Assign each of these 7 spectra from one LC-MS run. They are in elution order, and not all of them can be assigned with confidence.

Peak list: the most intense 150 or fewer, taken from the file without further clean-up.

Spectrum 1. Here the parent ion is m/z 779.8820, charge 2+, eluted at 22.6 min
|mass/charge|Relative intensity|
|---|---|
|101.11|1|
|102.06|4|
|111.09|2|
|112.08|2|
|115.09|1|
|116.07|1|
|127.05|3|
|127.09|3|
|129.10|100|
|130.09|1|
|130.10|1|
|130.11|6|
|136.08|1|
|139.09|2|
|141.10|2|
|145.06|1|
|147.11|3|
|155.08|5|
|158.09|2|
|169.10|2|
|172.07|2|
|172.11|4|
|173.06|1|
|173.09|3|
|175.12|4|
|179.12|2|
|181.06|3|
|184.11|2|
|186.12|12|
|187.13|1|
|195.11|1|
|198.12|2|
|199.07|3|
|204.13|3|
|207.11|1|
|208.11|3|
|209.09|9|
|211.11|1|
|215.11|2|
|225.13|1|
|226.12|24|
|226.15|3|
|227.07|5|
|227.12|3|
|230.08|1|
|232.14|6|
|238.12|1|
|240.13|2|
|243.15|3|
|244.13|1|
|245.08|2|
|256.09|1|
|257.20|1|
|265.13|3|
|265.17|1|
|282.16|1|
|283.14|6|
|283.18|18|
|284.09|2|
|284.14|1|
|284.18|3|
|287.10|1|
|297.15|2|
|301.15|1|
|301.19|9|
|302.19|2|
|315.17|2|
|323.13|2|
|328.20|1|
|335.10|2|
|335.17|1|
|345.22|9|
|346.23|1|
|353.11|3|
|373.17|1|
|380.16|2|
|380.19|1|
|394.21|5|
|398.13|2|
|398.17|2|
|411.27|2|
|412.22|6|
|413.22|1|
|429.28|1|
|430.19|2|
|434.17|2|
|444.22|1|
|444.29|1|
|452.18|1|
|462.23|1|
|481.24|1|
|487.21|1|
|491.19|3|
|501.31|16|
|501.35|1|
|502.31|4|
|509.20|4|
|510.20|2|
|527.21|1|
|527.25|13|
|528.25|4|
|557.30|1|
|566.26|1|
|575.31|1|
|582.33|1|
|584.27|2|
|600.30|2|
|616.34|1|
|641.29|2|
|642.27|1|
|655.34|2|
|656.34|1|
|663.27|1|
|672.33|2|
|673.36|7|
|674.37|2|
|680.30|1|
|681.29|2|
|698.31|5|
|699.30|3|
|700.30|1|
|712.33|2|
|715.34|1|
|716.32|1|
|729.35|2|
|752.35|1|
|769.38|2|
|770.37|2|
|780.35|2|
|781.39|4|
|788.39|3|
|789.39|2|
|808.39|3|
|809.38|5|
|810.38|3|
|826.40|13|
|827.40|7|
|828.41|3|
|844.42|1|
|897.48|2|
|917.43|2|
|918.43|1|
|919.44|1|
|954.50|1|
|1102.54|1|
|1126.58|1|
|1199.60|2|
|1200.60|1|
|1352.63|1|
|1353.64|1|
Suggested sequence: VM(ox)GFPGKPGANGEPGK (long shot) or VM(ox)GFPGPKGANGEPGK (long shot)
Two adjacent residues could be the other way round.
Identified fragments (first sequence): 101.11 -> immonium K, 102.06 -> immonium E, 129.10 -> y1-H2O, 130.09 -> y1-NH3, 130.11 -> y1-H2O M+1, 147.11 -> y1, 186.12 -> y2-H2O, 187.13 -> y2-H2O M+1, 204.13 -> y2, 240.13 -> b3-CH4SO, 283.18 -> y3-H2O, 284.18 -> y3-H2O M+1, 301.19 -> y3, 302.19 -> y3 M+1, 412.22 -> y4-H2O, 413.22 -> y4-H2O M+1, 444.22 -> b9++, 584.27 -> y6-NH3, 672.33 -> y7, 712.33 -> y8-NH3, 729.35 -> y8, 808.39 -> y9-H2O, 809.38 -> y9-NH3, 810.38 -> y9-NH3 M+1, 826.40 -> y9, 827.40 -> y9 M+1, 828.41 -> y9 M+2, 954.50 -> y10

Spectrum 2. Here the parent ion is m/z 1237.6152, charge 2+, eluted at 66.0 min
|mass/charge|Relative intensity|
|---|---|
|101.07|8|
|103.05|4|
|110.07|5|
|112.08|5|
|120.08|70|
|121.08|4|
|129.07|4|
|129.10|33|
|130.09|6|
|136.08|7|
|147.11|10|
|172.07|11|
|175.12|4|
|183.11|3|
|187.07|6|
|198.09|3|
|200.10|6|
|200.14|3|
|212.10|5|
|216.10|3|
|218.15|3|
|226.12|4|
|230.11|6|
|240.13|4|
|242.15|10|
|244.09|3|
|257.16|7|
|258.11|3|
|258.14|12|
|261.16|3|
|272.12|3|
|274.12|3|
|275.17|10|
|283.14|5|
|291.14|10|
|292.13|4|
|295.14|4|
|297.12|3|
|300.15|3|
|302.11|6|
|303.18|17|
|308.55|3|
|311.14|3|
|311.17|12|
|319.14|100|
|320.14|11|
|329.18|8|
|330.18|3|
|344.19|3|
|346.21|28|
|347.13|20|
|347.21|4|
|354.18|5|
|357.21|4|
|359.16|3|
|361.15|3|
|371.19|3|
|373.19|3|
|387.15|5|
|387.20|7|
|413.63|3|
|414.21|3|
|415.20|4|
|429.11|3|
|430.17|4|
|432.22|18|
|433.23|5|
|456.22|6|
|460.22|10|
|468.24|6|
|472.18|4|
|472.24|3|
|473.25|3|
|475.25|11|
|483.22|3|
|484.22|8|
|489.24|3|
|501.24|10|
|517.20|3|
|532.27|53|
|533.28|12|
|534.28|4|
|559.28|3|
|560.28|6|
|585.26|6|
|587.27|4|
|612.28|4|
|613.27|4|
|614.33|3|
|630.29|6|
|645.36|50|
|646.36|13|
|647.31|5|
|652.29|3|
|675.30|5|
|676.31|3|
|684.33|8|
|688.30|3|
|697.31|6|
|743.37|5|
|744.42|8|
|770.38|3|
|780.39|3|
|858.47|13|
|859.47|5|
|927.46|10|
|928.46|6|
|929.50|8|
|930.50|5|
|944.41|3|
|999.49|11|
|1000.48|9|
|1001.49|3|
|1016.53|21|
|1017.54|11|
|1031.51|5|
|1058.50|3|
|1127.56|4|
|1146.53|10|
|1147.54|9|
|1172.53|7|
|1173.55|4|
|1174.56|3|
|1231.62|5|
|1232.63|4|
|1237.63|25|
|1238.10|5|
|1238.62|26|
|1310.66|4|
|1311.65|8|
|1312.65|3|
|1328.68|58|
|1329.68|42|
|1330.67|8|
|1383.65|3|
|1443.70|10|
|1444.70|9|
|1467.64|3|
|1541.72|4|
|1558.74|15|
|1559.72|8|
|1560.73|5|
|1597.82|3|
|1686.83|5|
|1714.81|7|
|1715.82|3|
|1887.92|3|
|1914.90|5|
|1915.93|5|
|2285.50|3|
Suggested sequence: NGFIQSLK(fo)DDPSQSANVLGEAQK (very likely)
Identified fragments: 101.07 -> immonium Q, 120.08 -> immonium F, 121.08 -> immonium F M+1, 129.10 -> y1-H2O, 130.09 -> y1-NH3, 147.11 -> y1, 172.07 -> b2, 187.07 -> int. GE, 198.09 -> int. QS-H2O, 200.10 -> int. AQ, 216.10 -> int. QS, 242.15 -> int. IQ, 257.16 -> y2-H2O, 258.11 -> int. GEA, 258.14 -> y2-NH3, 261.16 -> int. FI, 272.12 -> int. K(fo)D, 275.17 -> y2, 291.14 -> a3, 300.15 -> int. LGE, 302.11 -> b3-NH3, 319.14 -> b3, 320.14 -> b3 M+1, 329.18 -> y3-NH3, 330.18 -> y3-NH3 M+1, 346.21 -> y3, 347.21 -> y3 M+1, 357.21 -> int. SLK(fo), 371.19 -> int. LGEA, 387.15 -> int. K(fo)DD, 414.21 -> b4-H2O, 415.20 -> b4-NH3, 432.22 -> b4, 433.23 -> b4 M+1, 472.24 -> int. SLK(fo)D, 475.25 -> y4, 532.27 -> y5, 533.28 -> y5 M+1, 534.28 -> y5 M+2, 560.28 -> b5, 585.26 -> int. PSQSAN, 630.29 -> b6-NH3, 645.36 -> y6, 646.36 -> y6 M+1, 647.31 -> b6, 743.37 -> b7-NH3, 744.42 -> y7, 858.47 -> y8, 859.47 -> y8 M+1, 929.50 -> y9, 930.50 -> y9 M+1, 1016.53 -> y10, 1017.54 -> y10 M+1, 1031.51 -> b9, 1127.56 -> y11-NH3, 1146.53 -> b10, 1147.54 -> b10 M+1, 1231.62 -> y12, 1232.63 -> y12 M+1, 1310.66 -> y13-H2O, 1311.65 -> y13-NH3, 1312.65 -> y13-NH3 M+1, 1328.68 -> y13, 1329.68 -> y13 M+1, 1443.70 -> y14, 1444.70 -> y14 M+1, 1558.74 -> y15, 1714.81 -> y16, 1715.82 -> y16 M+1

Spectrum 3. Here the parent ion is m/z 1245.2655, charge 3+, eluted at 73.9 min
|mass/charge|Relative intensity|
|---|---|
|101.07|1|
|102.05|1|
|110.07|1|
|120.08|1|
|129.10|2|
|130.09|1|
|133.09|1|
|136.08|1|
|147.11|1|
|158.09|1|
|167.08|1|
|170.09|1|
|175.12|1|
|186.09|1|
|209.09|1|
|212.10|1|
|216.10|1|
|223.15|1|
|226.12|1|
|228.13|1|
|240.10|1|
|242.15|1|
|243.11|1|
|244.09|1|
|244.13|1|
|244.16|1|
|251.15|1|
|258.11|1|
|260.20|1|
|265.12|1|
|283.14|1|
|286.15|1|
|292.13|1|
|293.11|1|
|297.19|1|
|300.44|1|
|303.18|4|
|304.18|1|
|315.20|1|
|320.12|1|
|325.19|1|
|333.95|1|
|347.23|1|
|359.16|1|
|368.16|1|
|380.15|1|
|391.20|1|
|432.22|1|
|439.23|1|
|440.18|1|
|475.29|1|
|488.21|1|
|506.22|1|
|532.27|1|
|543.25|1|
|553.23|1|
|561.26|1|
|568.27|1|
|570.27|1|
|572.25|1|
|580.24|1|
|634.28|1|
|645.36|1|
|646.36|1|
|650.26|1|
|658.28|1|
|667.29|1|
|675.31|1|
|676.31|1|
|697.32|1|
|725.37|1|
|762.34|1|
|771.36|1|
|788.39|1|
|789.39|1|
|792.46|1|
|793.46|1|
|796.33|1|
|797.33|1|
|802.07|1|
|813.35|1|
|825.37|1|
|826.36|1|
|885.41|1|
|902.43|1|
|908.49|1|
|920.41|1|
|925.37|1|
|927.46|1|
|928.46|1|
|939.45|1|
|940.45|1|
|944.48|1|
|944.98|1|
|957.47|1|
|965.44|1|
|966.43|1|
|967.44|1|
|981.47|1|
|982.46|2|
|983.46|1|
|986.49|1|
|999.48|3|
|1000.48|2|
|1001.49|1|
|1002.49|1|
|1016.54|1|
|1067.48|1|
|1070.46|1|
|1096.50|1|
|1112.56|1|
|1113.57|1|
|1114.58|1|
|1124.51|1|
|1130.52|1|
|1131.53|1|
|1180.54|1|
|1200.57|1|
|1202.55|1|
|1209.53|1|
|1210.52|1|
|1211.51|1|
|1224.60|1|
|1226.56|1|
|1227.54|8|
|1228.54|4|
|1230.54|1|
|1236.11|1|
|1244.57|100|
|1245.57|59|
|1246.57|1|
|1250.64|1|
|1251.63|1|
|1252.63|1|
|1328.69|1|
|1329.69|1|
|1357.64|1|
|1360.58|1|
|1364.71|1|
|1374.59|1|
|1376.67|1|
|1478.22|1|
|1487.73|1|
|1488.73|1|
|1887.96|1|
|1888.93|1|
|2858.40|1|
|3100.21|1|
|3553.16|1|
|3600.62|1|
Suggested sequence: FN(deam)KDQQSAFYEILNM(ox)PNLNEEQRN(deam)GFIQSLK (very likely)
Identified fragments: 101.07 -> immonium Q, 102.05 -> immonium E, 120.08 -> immonium F, 129.10 -> y1-H2O, 130.09 -> y1-NH3, 136.08 -> immonium Y, 147.11 -> y1, 260.20 -> y2, 347.23 -> y3, 391.20 -> b3, 475.29 -> y4, 488.21 -> b4-H2O, 506.22 -> b4, 634.28 -> b5, 725.37 -> y12++, 762.34 -> b6, 792.46 -> y7, 793.46 -> y7 M+1, 920.41 -> b8, 944.48 -> y16++, 944.98 -> y16++ M+1, 1067.48 -> b9, 1202.55 -> a10, 1230.54 -> b10, 1252.63 -> y21++, 1478.22 -> y25-NH3++, 1887.96 -> y16

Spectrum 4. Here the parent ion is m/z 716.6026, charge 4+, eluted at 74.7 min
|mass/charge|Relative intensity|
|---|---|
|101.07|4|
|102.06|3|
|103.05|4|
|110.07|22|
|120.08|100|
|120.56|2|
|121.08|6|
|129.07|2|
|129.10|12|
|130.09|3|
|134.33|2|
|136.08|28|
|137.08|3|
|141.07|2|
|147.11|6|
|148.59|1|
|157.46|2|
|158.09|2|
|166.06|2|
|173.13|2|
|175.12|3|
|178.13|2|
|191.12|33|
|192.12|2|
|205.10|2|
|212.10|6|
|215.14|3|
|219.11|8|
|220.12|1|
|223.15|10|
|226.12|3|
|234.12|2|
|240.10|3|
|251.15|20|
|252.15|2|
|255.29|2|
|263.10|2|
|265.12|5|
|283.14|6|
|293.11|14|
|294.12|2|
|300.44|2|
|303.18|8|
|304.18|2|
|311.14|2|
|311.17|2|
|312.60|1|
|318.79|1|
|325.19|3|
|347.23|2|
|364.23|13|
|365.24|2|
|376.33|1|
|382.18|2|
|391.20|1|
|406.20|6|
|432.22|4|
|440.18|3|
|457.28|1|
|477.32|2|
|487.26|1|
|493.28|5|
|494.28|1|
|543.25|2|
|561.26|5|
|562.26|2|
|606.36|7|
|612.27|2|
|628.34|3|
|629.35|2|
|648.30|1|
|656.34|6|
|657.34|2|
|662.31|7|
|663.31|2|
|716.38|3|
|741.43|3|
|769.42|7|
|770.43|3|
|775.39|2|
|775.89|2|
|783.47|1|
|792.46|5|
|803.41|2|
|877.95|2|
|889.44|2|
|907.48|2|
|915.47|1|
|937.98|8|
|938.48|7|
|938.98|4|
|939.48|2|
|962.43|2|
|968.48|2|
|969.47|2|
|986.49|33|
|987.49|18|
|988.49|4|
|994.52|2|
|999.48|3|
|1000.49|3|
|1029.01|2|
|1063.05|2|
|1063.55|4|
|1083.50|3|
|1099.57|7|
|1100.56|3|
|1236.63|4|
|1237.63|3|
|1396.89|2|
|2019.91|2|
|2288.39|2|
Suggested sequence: FN(deam)KEQQN(deam)AFYEILHLPNLTEEQR (likely) or FN(deam)KEQQ(deam)NAFYEILHLPNLTEEQR (long shot) or FN(deam)KEQQNAFYEILHLPNLTEEQR picked at isotope +1 (long shot)
Identified fragments (first sequence): 101.07 -> immonium Q, 102.06 -> immonium E, 110.07 -> immonium H, 120.08 -> immonium F, 121.08 -> immonium F M+1, 136.08 -> immonium Y, 137.08 -> immonium Y M+1, 158.09 -> y1-NH3, 175.12 -> y1, 191.12 -> int. AF-CO, 192.12 -> int. AF-CO M+1, 212.10 -> int. PN, 215.14 -> int. LT, 219.11 -> int. AF, 220.12 -> int. AF M+1, 223.15 -> int. LH-CO, 251.15 -> int. LH, 252.15 -> int. LH M+1, 263.10 -> b2, 265.12 -> int. YE-CO, 283.14 -> int. FY-CO, 293.11 -> int. YE, 294.12 -> int. YE M+1, 303.18 -> y2, 304.18 -> y2 M+1, 311.14 -> int. FY, 325.19 -> int. LPN, 364.23 -> int. ILH, 365.24 -> int. ILH M+1, 382.18 -> int. AFY, 391.20 -> b3, 406.20 -> int. YEI, 432.22 -> y3, 440.18 -> int. FYE, 477.32 -> int. ILHL, 493.28 -> int. EILH, 494.28 -> int. EILH M+1, 543.25 -> y4-H2O, 561.26 -> y4, 562.26 -> y4 M+1, 648.30 -> b5, 662.31 -> y5, 663.31 -> y5 M+1, 775.39 -> y6, 877.95 -> y14++, 889.44 -> y7, 968.48 -> y8-H2O, 969.47 -> y8-NH3, 986.49 -> y8, 987.49 -> y8 M+1, 988.49 -> y8 M+2, 1099.57 -> y9, 1236.63 -> y10, 1237.63 -> y10 M+1

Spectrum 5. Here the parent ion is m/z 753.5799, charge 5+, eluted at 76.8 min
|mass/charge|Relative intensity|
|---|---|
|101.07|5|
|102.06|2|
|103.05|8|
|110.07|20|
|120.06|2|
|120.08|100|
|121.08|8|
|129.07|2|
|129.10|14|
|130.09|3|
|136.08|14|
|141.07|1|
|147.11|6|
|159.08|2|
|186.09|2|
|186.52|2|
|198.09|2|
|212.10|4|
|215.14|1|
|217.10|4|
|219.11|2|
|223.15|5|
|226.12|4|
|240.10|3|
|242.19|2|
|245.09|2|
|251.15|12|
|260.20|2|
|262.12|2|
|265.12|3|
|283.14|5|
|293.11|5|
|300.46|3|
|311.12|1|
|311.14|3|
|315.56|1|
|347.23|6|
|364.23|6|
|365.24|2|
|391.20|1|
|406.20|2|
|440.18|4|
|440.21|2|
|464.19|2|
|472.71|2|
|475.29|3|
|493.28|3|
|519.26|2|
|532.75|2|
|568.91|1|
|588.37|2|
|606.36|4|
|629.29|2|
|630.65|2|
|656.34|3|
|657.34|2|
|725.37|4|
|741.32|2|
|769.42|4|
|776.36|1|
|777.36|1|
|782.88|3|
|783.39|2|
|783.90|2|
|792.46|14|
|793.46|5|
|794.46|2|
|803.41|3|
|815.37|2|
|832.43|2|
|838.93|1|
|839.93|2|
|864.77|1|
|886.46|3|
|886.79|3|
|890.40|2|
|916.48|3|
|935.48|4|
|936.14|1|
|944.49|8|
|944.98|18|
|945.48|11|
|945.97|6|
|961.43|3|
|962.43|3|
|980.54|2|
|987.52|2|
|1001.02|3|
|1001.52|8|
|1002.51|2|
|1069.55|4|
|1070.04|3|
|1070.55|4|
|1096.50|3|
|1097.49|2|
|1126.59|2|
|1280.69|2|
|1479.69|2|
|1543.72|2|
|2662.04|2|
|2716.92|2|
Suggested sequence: FNKEQQ(deam)NAFYEILHLPNLNEEQRN(deam)GFIQSLK (toss-up) or FNKEQ(deam)QNAFYEILHLPNLNEEQRN(deam)GFIQSLK (long shot) or FNKEQQN(deam)AFYEILHLPNLNEEQRN(deam)GFIQSLK (long shot)
Same sequence; the site is what is uncertain.
Identified fragments (first sequence): 101.07 -> immonium Q, 102.06 -> immonium E, 110.07 -> immonium H, 120.08 -> immonium F, 121.08 -> immonium F M+1, 129.10 -> y1-H2O, 130.09 -> y1-NH3, 136.08 -> immonium Y, 147.11 -> y1, 186.09 -> int. NA, 212.10 -> int. PN, 219.11 -> int. AF, 223.15 -> int. LH-CO, 242.19 -> y2-H2O, 245.09 -> b2-NH3, 251.15 -> int. LH, 260.20 -> y2, 262.12 -> b2, 265.12 -> int. YE-CO, 283.14 -> int. FY-CO, 293.11 -> int. YE, 311.14 -> int. FY, 347.23 -> y3, 364.23 -> int. ILH, 365.24 -> int. ILH M+1, 406.20 -> int. YEI, 440.18 -> int. FYE, 472.71 -> b8-NH3++, 475.29 -> y4, 493.28 -> int. EILH, 519.26 -> b4, 588.37 -> y5, 725.37 -> y12++, 776.36 -> b6, 792.46 -> y7, 793.46 -> y7 M+1, 794.46 -> y7 M+2, 838.93 -> y14++, 890.40 -> b7, 935.48 -> y16-H2O++, 944.49 -> y16++, 961.43 -> b8, 962.43 -> b8 M+1, 1001.02 -> y17++, 1069.55 -> y18++, 1070.04 -> y18++ M+1, 1070.55 -> y18++ M+2

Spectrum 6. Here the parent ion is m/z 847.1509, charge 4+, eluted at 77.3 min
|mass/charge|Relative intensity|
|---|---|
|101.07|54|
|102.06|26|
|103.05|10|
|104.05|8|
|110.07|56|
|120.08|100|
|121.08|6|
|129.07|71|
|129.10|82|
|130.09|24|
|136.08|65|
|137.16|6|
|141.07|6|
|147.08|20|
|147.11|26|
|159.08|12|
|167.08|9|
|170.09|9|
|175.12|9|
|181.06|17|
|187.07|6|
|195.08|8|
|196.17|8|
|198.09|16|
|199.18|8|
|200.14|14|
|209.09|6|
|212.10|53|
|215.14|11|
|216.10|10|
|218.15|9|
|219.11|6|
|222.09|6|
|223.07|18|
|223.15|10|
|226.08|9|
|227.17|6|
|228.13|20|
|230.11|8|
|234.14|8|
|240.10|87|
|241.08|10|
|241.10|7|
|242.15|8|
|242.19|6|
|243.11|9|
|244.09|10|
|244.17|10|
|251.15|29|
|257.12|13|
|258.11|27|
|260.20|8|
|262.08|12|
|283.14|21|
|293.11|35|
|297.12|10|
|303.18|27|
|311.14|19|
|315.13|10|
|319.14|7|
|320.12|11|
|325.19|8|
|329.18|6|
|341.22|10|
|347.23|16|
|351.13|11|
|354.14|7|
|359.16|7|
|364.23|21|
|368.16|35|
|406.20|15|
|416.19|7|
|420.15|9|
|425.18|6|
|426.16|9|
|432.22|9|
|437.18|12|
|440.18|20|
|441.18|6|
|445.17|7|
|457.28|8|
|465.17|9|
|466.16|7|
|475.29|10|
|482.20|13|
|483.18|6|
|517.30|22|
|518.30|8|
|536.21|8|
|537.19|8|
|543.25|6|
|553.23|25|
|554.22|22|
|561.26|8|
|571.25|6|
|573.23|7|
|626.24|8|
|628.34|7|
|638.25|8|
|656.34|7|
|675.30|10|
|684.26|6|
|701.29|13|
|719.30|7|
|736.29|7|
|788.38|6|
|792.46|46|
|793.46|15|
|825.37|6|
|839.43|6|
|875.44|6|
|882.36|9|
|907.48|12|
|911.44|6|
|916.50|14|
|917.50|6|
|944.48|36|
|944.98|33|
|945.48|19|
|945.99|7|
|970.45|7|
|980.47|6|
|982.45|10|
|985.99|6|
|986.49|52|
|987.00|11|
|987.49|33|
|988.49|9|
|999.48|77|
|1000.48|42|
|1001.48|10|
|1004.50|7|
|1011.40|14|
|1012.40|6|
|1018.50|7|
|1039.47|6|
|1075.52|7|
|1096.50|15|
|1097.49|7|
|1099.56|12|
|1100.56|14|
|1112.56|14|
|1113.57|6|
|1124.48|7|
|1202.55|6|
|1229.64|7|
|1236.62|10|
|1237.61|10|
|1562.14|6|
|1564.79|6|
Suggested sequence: EQQN(deam)AFYEILNM(ox)PNLNEEQRN(deam)GFIQSLK (toss-up)
Identified fragments: 101.07 -> immonium Q, 102.06 -> a1, 104.05 -> immonium M, 120.08 -> immonium F, 121.08 -> immonium F M+1, 129.10 -> y1-H2O, 130.09 -> y1-NH3, 136.08 -> immonium Y, 147.11 -> y1, 230.11 -> a2, 240.10 -> b2-H2O, 241.08 -> b2-NH3, 241.10 -> b2-H2O M+1, 242.19 -> y2-H2O, 258.11 -> b2, 260.20 -> y2, 315.13 -> int. QN(deam)A, 320.12 -> int. N(deam)GF, 325.19 -> int. PNL, 329.18 -> int. IQS, 341.22 -> int. ILN, 347.23 -> y3, 368.16 -> b3-H2O, 406.20 -> int. YEI, 440.18 -> int. FYE, 441.18 -> int. FYE M+1, 457.28 -> y4-H2O, 475.29 -> y4, 483.18 -> b4-H2O, 543.25 -> int. EEQR, 554.22 -> b5-H2O, 701.29 -> b6-H2O, 719.30 -> b6, 792.46 -> y7, 793.46 -> y7 M+1, 882.36 -> b7, 907.48 -> y8, 944.48 -> y16++, 944.98 -> y16++ M+1, 945.48 -> y16++ M+2, 945.99 -> y16++ M+3, 1011.40 -> b8, 1012.40 -> b8 M+1, 1096.50 -> a9, 1124.48 -> b9

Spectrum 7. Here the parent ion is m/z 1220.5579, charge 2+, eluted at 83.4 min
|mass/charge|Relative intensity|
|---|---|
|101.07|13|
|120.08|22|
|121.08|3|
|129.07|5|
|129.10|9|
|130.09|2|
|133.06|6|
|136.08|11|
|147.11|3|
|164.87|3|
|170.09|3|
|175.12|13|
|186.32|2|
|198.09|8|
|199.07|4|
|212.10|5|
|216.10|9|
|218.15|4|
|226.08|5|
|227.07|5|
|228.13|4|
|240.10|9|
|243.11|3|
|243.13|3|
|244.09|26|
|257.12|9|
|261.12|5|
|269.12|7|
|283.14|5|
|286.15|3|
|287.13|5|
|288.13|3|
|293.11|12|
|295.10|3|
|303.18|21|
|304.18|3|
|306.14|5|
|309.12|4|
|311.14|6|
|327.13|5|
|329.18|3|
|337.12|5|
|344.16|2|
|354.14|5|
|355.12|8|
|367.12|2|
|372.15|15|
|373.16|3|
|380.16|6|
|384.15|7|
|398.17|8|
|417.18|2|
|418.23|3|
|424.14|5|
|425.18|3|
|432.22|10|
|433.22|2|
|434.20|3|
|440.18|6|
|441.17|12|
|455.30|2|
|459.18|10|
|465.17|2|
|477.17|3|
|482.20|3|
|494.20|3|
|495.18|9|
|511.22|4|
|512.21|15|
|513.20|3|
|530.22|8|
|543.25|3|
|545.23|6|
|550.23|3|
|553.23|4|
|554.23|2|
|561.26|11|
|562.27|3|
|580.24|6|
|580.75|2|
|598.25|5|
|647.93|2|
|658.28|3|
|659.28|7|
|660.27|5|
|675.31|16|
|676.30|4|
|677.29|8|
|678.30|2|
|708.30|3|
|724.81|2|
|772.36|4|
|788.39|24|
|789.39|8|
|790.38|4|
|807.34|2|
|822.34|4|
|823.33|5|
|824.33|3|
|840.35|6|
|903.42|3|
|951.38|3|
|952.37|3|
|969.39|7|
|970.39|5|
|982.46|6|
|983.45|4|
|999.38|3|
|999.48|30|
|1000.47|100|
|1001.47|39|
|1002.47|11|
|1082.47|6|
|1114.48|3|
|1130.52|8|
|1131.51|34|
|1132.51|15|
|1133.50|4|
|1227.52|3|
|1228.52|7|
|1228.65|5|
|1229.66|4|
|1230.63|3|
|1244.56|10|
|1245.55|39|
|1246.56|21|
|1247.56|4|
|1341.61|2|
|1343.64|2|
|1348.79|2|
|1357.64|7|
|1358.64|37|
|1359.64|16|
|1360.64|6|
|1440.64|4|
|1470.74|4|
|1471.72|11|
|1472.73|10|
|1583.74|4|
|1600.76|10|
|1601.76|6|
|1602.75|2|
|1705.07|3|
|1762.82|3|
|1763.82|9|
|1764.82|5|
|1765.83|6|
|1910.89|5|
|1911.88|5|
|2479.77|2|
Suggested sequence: DQQSAFYEILNMPN(deam)LNEEQR (near certain)
Identified fragments: 101.07 -> immonium Q, 120.08 -> immonium F, 121.08 -> immonium F M+1, 136.08 -> immonium Y, 175.12 -> y1, 216.10 -> a2, 226.08 -> b2-H2O, 227.07 -> b2-NH3, 228.13 -> int. LN, 243.13 -> int. EI, 244.09 -> b2, 257.12 -> int. QQ, 269.12 -> int. QSA-H2O, 283.14 -> int. FY-CO, 286.15 -> y2-NH3, 287.13 -> int. QSA, 288.13 -> int. SAF-H2O, 293.11 -> int. YE, 303.18 -> y2, 304.18 -> y2 M+1, 306.14 -> int. SAF, 311.14 -> int. FY, 344.16 -> a3, 354.14 -> b3-H2O, 355.12 -> b3-NH3, 372.15 -> b3, 373.16 -> b3 M+1, 432.22 -> y3, 433.22 -> y3 M+1, 434.20 -> int. QSAF, 440.18 -> int. FYE, 441.17 -> b4-H2O, 459.18 -> b4, 511.22 -> int. AFYE, 512.21 -> b5-H2O, 530.22 -> b5, 543.25 -> y4-H2O, 561.26 -> y4, 562.27 -> y4 M+1, 658.28 -> y5-NH3, 659.28 -> b6-H2O, 660.27 -> b6-NH3, 675.31 -> y5, 676.30 -> y5 M+1, 677.29 -> b6, 678.30 -> b6 M+1, 788.39 -> y6, 789.39 -> y6 M+1, 790.38 -> y6 M+2, 822.34 -> b7-H2O, 823.33 -> b7-NH3, 824.33 -> b7-NH3 M+1, 840.35 -> b7, 903.42 -> y7, 951.38 -> b8-H2O, 952.37 -> b8-NH3, 969.39 -> b8, 970.39 -> b8 M+1, 982.46 -> y8-H2O, 983.45 -> y8-NH3, 1000.47 -> y8, 1001.47 -> y8 M+1, 1002.47 -> y8 M+2, 1082.47 -> b9, 1114.48 -> y9-NH3, 1131.51 -> y9, 1132.51 -> y9 M+1, 1228.52 -> y10-NH3, 1245.55 -> y10, 1246.56 -> y10 M+1, 1247.56 -> y10 M+2, 1341.61 -> y11-NH3, 1358.64 -> y11, 1359.64 -> y11 M+1, 1360.64 -> y11 M+2, 1440.64 -> b12, 1471.72 -> y12, 1472.73 -> y12 M+1, 1583.74 -> y13-NH3, 1600.76 -> y13, 1601.76 -> y13 M+1, 1602.75 -> y13 M+2, 1763.82 -> y14, 1764.82 -> y14 M+1, 1765.83 -> y14 M+2, 1910.89 -> y15, 1911.88 -> y15 M+1

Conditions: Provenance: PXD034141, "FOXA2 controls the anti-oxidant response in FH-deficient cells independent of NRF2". The biological material was derived from Mus musculus. Recorded for this sample: strain: Fh1fl/fl cell line; material: cells; genotype: wild type (Fh1 floxed); treatment: normal IgG pull-down; time: 48 hours culture; extract: RIME immunoprecipitation, on-bead tryptic digest. The proteins underwent trypsin digestion. The instrument was Q Exactive HF, and the fragmentation method was HCD.